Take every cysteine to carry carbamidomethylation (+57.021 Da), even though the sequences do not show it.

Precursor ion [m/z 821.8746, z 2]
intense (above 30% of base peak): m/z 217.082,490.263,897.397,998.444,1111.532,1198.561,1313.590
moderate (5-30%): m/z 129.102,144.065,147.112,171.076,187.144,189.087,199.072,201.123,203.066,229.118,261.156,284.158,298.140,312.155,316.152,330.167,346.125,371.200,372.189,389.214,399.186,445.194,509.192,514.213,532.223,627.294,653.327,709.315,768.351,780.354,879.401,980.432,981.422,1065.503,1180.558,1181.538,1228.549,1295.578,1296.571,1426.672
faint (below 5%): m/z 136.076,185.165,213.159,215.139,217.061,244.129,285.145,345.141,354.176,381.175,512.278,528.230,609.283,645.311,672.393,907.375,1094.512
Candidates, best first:
#1 DTLDSLTEDYTQNK (0.99)
Mods: none; Share of listed intensity explained: 84%; Precursor neutral mass: 1641.735 Da; Order not fixed by the main ion series: D1-T2
Fragment assignments:
- 147.112: y1
- 261.156: y2
- 389.214: y3
- 490.263: y4
- 653.327: y5
- 768.351: y6
- 897.397: y7
- 998.444: y8
- 1111.532: y9
- 1198.561: y10
- 1313.590: y11
- 1426.672: y12
- 217.082: b2
- 330.167: b3
- 445.194: b4
- 532.223: b5
- 645.311: b6
- 129.102: y1-H2O
- 244.129: y2-NH3
- 372.189: y3-NH3
- 980.432: y8-H2O
- 981.422: y8-NH3
- 1094.512: y9-NH3
- 1180.558: y10-H2O
- 1181.538: y10-NH3
- 1295.578: y11-H2O
- 1296.571: y11-NH3
- 199.072: b2-H2O
- 312.155: b3-H2O
- 514.213: b5-H2O
- 627.294: b6-H2O
- 189.087: a2
- 187.144: int. TL-CO
- 201.123: int. SL
- 203.066: int. DS
- 215.139: int. TL
- 229.118: int. LD
- 298.140: int. LDS-H2O
- 316.152: int. LDS
- 346.125: int. TED
- 509.192: int. TEDY
- 136.076: imm. Y

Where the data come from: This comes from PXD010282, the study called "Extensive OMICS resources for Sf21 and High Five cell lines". Species listed for the study: Spodoptera frugiperda and Trichoplusia ni. Sample details: strain: High Five; material: cells; extract: tryptic peptides, high pH reversed-phase prefractionated; method: MaxQuant Andromeda peak list, HCD FTMS. The peptides result from digestion with trypsin. Fragments with a clear isotope pattern were recalculated as singly charged ions.